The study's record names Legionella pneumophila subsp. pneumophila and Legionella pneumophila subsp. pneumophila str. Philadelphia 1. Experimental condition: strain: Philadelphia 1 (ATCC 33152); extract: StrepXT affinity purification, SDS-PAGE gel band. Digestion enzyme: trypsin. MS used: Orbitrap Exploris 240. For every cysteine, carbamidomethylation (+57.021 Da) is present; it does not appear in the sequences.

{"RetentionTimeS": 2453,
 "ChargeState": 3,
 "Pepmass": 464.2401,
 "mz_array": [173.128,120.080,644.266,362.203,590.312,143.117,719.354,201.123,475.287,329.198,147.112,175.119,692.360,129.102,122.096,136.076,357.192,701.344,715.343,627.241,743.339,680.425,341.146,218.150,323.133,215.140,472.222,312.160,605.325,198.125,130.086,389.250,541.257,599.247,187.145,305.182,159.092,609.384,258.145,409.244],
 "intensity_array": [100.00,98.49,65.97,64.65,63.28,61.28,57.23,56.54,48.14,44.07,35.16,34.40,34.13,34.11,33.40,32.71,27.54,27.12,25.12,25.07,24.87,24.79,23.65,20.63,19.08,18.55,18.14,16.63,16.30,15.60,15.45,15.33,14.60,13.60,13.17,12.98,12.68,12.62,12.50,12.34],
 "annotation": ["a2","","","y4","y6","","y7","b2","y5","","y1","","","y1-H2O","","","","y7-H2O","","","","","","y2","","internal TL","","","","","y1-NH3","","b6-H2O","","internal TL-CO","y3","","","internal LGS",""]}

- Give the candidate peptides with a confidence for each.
    SLEGATLEDLGSAK, near certain, 99%